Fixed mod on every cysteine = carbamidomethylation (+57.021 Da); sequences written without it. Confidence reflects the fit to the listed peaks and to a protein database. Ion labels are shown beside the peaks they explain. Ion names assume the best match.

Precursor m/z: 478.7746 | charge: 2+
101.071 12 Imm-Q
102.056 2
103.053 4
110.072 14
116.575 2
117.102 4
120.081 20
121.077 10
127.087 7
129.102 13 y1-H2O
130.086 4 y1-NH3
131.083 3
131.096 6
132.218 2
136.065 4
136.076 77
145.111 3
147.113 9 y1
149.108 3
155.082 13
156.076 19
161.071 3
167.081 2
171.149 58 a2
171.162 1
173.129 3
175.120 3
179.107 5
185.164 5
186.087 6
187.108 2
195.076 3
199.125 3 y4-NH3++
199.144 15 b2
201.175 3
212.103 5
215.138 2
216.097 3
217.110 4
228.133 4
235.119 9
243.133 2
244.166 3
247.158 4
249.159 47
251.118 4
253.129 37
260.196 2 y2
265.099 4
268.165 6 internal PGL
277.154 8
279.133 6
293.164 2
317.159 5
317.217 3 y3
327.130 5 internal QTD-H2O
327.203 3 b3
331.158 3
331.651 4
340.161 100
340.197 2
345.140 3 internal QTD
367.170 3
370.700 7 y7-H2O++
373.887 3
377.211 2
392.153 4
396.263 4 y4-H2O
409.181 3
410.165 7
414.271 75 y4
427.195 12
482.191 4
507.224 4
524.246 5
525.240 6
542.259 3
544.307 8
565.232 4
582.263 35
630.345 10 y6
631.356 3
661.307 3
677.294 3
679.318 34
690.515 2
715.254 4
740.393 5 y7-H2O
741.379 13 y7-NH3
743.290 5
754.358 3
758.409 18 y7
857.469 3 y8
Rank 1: VVQTDPGLK - firm, 99%
Calculated mass: 955.5338 Da; Matched intensity: 30%; Bond coverage: 7 of 8; From protein: Elongation factor P (LOC112276082, A0A2K1IJX0); Protein positions: 187-195; Organism: Physcomitrium patens; Measured neutral mass: 955.535 Da; Residues the ladder does not order: T4-D5

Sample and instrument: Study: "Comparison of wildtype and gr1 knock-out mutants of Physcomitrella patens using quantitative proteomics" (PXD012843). The origin of the sample is Physcomitrium patens. Proteins were subjected to digestion with trypsin. Which instrument and fragmentation? Q Exactive and HCD.